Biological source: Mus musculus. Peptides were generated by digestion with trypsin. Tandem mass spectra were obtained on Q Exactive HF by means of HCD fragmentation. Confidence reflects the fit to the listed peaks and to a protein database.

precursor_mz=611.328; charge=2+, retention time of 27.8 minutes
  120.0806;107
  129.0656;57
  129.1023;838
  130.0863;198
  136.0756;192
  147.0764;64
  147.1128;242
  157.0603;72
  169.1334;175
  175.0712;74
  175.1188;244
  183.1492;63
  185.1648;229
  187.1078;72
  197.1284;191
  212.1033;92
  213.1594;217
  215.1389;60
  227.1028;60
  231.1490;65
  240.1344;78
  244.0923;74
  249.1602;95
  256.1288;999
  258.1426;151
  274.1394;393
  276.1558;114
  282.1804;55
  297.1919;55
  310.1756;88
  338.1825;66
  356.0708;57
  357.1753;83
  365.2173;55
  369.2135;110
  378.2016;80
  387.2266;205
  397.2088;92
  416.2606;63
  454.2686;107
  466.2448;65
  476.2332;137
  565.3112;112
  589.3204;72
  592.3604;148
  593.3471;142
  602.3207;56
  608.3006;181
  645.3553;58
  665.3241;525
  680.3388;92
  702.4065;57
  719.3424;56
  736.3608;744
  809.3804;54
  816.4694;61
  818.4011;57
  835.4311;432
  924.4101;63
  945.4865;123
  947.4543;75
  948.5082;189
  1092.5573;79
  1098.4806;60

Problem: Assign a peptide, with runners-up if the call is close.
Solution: SSVLVAGPNSYK, 99%

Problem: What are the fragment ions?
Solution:
256.1288,b3-18
129.1023,y1-18
736.3608,y7
665.3241,y6
835.4311,y8
274.1394,b3
147.1128,y1
185.1648,internal-VL-28
213.1594,internal-VL
387.2266,b4
130.0863,y1-17
136.0756,immonium Y
948.5082,y9
608.3006,y5
369.2135,b4-18
212.1033,internal-PN
397.2088,y3
310.1756,y2
175.0712,b2
157.0603,b2-18
187.1078,internal-SV
466.2448,y9-17^2
147.0764,a2
129.0656,internal-AG
818.4011,y8-17
602.3207,p-18^2

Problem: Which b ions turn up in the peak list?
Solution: b2, b3 and b4.

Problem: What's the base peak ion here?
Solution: That peak, m/z 256.1288, is b3-18: the first 3 residues (SSV), charge 1+ after loss of water.